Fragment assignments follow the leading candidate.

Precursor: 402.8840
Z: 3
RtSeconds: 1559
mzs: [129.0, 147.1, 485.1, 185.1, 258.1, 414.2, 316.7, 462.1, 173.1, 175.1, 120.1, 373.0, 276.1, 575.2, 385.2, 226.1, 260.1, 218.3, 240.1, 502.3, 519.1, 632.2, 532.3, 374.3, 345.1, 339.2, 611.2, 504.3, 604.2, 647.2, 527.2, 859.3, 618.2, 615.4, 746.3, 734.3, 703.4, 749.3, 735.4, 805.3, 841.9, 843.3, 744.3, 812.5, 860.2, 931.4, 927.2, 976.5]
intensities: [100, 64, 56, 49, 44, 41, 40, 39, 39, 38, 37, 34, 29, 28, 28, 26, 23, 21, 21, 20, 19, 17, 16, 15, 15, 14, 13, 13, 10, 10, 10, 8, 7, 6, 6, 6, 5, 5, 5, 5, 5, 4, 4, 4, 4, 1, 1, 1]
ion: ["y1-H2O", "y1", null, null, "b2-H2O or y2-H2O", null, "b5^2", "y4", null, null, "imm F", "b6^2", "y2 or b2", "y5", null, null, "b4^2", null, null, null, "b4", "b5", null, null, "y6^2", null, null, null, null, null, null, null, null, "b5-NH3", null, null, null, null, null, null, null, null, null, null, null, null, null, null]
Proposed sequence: KFDQLLGEEK
Est. probability: 99%
Chemical formula: C54H87N13O18
Monoisotopic mass: 1205.6292 Da
Intensity explained: 49%
Observed mass: 1205.630 Da

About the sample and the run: Source species: Xenopus laevis. The sample: material: egg extract; extract: biotinylated H3.3 N-terminal tail peptide pull-down, streptavidin beads. The proteins underwent trypsin digestion. Measured on Orbitrap Fusion (HCD). Fragments were measured at unit resolution, so match them within 0.5 m/z.